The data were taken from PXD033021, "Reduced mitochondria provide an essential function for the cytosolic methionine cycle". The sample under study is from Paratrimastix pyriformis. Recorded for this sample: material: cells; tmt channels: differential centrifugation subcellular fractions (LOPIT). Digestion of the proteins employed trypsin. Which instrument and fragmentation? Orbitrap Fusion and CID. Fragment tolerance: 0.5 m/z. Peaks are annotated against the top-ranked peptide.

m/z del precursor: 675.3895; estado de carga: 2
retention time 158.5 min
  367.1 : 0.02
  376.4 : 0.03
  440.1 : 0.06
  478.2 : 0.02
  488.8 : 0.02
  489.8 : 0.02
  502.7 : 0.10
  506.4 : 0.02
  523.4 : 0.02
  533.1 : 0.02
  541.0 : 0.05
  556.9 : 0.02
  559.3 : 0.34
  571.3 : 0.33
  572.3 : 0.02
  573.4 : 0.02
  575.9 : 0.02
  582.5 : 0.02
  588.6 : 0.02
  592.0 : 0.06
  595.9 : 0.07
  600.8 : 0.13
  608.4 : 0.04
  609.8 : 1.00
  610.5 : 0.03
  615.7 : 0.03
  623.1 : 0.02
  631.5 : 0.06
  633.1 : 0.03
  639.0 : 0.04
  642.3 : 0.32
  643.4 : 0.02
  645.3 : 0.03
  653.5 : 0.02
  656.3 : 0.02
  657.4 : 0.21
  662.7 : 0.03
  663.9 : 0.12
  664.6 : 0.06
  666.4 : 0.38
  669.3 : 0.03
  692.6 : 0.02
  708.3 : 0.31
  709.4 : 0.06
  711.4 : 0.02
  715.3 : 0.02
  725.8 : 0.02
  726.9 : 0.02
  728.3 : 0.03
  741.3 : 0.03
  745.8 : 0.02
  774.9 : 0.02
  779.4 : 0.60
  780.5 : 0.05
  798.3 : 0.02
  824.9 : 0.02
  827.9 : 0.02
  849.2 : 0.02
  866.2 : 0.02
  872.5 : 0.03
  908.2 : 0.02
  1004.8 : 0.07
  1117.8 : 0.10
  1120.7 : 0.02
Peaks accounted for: b2 = 478.2; y5 = 571.3; y5 13C = 572.3; y6 = 642.3; y6 13C = 643.4; p-H2O^2 = 666.4; b4 = 708.3; b4 13C = 709.4; y7 = 741.3; b5 = 779.4; b5 13C = 780.5; y8 = 872.5; b8 = 1117.8
Likeliest peptide: [+229.1629]-TFMVAPQLTL, probability 99%
Elemental formula: C60[13C]4H105N12[15N]O16S | Monoisotopic mass: 1348.7627 Da | Bond coverage: 5 of 9 | Protein match: glutamate--tRNA ligase (PAPYR_6554, A0ABQ8UM84) | Residues: 108-117 | Precursor neutral mass: 1348.764 Da | Cleavage: one end was not made by the enzyme | Residues whose order the peaks leave open: T1-F2, P6-L8, T9-L10